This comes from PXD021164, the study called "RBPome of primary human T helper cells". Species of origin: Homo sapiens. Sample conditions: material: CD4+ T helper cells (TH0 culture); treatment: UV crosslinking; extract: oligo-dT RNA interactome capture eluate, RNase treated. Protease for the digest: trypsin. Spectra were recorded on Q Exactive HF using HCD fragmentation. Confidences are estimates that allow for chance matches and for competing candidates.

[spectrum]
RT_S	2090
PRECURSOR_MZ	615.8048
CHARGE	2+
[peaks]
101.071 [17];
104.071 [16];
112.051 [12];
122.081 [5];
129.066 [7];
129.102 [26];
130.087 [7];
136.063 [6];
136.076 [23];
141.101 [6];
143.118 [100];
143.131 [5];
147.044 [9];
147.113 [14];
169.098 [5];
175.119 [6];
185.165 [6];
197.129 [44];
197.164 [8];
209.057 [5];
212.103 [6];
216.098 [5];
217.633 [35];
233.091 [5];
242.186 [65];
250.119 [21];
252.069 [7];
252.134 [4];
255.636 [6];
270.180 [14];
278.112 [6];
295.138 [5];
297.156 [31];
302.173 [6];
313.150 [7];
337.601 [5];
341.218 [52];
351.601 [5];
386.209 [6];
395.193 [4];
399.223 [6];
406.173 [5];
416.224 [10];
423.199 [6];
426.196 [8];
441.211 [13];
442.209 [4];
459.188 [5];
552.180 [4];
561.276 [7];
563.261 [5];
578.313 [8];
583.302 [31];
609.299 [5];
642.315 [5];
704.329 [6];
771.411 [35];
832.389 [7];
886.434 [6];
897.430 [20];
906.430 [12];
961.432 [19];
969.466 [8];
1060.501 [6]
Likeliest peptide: [+57.0215]-IVEQDTM[+15.9949]PPK, 0.85; else something else, 0.15
PTMs: carbamidomethylation on the N-terminus and oxidation on M7; Chemical formula: C52H87N13O19S; Error: -0.9 ppm; Explained intensity: 42%; Bonds covered: 7 of 9; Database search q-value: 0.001; Precursor neutral mass: 1229.595 Da; Residues whose order the peaks leave open: T6-M7
Peak assignments: 147.113 y1 +K, 341.218 y3 +PP, 704.329 y6 +DTM[+15.9949], 832.389 y7 +Q, 961.432 y8 +E, 1060.501 y9 +V, 270.180 b2 +[+57.0215]-IV, 399.223 b3 +E, 642.315 b5 +QD, 129.102 y1-H2O, 130.087 y1-NH3, 897.430 y8-CH4SO, 143.118 a1, 242.186 a2, 101.071 imm Q